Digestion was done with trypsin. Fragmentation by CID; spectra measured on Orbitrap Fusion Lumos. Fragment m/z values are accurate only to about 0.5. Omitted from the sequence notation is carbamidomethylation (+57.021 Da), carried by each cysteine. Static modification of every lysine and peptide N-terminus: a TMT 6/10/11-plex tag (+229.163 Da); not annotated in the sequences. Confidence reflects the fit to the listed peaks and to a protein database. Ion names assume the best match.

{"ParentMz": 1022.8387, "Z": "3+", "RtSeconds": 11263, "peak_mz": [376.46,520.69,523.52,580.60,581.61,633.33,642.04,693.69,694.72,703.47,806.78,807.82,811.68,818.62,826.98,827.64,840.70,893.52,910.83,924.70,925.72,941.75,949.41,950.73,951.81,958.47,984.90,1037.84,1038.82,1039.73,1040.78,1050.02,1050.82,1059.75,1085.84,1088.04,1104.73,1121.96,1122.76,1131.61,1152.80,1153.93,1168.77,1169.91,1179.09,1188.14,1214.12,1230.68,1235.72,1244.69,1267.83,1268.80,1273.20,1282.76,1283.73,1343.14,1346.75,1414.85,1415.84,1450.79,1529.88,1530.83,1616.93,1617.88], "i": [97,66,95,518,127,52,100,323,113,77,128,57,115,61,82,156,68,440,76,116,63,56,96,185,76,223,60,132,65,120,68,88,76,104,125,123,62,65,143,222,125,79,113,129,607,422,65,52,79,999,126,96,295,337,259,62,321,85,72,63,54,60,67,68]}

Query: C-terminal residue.
That is lysine (K).

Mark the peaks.
376.46 is y1 | 520.69 is b7++ | 523.52 is y2 | 580.60 is y3 | 581.61 is y3 13C | 642.04 is b9++ | 693.69 is y4 | 694.72 is y4 13C | 806.78 is y5 | 807.82 is y5 13C | 811.68 is b5 | 826.98 is b13++ | 924.70 is b6 | 925.72 is b6 13C | 950.73 is y7 | 951.81 is y7 13C | 1037.84 is y8 | 1038.82 is y8 13C | 1039.73 is b7 | 1040.78 is b7 13C | 1152.80 is y9 | 1153.93 is y9 13C | 1168.77 is b8 | 1267.83 is y10 | 1268.80 is y10 13C | 1282.76 is b9 | 1283.73 is b9 13C | 1414.85 is y11 | 1415.84 is y11 13C | 1450.79 is b11 | 1529.88 is y12 | 1530.83 is y12 13C | 1616.93 is y13 | 1617.88 is y13 13C

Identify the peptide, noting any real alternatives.
- SHELDIDENPASDFDDSGSLLGFK | confident, 99%

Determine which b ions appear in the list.
b5, b6, b7, b8, b9, b11 and b13.

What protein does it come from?
Trimethylguanosine synthase (TGS1, Q96RS0), residues 427 to 450.

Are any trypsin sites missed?
No missed sites.

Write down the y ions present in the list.
y1, y2, y3, y4, y5, y7, y8, y9, y10, y11, y12 and y13.